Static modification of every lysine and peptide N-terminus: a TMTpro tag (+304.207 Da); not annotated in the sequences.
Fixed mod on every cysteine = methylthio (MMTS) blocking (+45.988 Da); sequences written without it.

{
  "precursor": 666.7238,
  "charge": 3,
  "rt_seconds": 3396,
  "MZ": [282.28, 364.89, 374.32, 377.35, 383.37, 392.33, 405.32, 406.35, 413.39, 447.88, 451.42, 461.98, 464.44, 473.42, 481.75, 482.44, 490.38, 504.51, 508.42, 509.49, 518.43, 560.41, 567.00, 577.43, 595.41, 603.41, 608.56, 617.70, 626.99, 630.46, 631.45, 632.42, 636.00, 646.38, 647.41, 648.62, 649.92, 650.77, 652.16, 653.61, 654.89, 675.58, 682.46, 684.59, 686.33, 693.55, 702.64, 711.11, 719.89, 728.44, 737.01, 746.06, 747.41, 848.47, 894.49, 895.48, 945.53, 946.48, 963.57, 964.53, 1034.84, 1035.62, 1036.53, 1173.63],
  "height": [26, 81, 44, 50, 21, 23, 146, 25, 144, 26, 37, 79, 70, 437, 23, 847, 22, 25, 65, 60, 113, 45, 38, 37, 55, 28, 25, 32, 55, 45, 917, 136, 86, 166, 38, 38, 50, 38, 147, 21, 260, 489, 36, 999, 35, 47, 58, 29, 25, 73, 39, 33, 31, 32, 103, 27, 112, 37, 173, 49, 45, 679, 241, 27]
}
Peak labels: nothing assigned
Proposed peptide: not identified

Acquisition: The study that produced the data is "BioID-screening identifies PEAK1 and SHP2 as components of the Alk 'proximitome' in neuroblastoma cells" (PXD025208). Source species: Homo sapiens. Experimental condition: strain: neuroblastoma cell line expressing inducible ALK-BirA*; material: cells; extract: streptavidin pull-down of biotinylated proteins. Proteolysis: trypsin. Run on Orbitrap Fusion Lumos, fragmented with CID. MS2 resolution: low (0.5 m/z tolerance).